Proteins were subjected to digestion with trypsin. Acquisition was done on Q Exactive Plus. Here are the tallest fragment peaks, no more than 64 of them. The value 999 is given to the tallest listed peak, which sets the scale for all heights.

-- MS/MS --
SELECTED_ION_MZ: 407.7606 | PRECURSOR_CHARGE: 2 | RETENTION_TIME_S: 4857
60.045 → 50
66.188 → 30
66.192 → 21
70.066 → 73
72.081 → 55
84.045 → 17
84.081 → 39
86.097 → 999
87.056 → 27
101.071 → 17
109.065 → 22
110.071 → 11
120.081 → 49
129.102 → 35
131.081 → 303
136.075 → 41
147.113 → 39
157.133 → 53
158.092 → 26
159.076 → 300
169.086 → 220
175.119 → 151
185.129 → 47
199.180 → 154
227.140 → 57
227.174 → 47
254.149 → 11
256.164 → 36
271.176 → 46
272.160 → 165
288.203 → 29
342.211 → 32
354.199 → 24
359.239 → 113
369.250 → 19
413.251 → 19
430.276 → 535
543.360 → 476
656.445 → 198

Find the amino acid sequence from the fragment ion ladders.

The precursor has m/z 407.7606 and charge 2+, which gives a neutral mass of 813.507 Da.

y ladder, read from the C-terminal end, beginning with water plus a proton (19.018):
y1 175.119: +156.101 = R
y2 288.203: +113.084 = L/I
y3 359.239: +71.036 = A
y4 430.276: +71.037 = A
y5 543.360: +113.084 = L/I
y6 656.445: +113.085 = L/I
From the final y ion to the whole peptide (MH+): 158.07 = possibly A + S, or G + T

Stepping through the b ions from the N-terminus, beginning from a proton (1.007):
b2 159.076: +158.069 = possibly A + S, or G + T
b3 272.160: +113.084 = L/I

That gives [158.069 Da]LLAALR; these steps do not settle the rest. Any L could be I.

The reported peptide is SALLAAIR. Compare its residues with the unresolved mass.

158.069: SA, 158.069 by calculation
Whole peptide: calculated 813.507 Da, measured 813.507.

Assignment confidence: 99%
Ions assigned:
| m/z | ion |
|---|---|
| 60.045 | a1 |
| 86.097 | L/I immonium |
| 131.081 | a2 |
| 157.133 | int AL-CO |
| 158.092 | y1-NH3 |
| 159.076 | b2 |
| 175.119 | y1 |
| 185.129 | int AL |
| 199.180 | int LL-CO |
| 227.174 | int LL |
| 254.149 | b3-H2O |
| 256.164 | int LAA |
| 271.176 | y2-NH3 |
| 272.160 | b3 |
| 288.203 | y2 |
| 342.211 | y3-NH3 |
| 359.239 | y3 |
| 369.250 | int ALLA |
| 413.251 | y4-NH3 |
| 430.276 | y4 |
| 543.360 | y5 |
| 656.445 | y6 |